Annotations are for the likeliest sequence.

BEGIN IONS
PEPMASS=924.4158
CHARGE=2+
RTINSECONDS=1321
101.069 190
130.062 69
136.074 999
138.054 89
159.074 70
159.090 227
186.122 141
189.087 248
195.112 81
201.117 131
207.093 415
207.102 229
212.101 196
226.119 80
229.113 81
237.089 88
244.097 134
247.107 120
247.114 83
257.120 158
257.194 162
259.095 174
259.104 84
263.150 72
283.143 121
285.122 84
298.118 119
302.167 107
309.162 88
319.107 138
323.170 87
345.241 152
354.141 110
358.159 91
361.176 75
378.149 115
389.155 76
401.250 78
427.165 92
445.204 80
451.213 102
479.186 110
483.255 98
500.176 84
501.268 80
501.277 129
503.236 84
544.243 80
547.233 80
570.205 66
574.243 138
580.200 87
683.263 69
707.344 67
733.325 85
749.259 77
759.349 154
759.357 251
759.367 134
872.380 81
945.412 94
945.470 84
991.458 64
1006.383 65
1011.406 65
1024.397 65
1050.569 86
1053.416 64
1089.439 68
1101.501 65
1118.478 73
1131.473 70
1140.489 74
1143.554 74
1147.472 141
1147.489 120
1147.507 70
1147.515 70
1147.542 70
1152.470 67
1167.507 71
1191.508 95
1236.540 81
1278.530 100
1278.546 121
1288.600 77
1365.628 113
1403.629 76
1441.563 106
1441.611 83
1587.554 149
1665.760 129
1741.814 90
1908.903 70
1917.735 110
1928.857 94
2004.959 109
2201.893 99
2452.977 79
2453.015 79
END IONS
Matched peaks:
Y immonium: 136.074
y2-H2O: 189.087
y2: 207.102
W immonium: 159.090
b7: 759.349
b2: 186.122
b10++: 574.243
b10: 1147.489
internal-TVT: 302.167
b11: 1278.530
b5-H2O: 483.255
b8: 945.412
internal-EVE: 358.159
b12: 1441.611
b5: 501.268
internal-VEEW: 544.243
y9: 1089.439
Potential peptides:
1) GKSEVEEWSDMYTVTS | confident
Formula: C79H118N18O31S
Calculated mass: 1846.7931 Da
Precursor mass error: +12.9 ppm
Explained intensity: 27%
Backbone bonds with an ion: 8 of 15
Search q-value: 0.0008
Source protein: Cell adhesion molecule 1 (CADM1, Q9BY67)
Organism: Homo sapiens
Order not fixed by the main ion series: G1-K2, S3-V5, S9-D10, T13-V14, T15-S16

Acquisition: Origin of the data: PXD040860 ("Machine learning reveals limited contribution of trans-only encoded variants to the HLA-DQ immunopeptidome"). This sample is of Homo sapiens origin. Recorded for this sample: run type: fraction series; strain: IHW09061; material: HLA-homozygous B lymphoblastoid cells; medium: RPMI with 15% fetal bovine serum and sodium pyruvate; extract: HLA-DQ-bound peptides (SPVL3 antibody affinity eluate); fraction: RP-HPLC fraction 22. No protease was used to prepare these peptides. Instrument | TripleTOF 5600.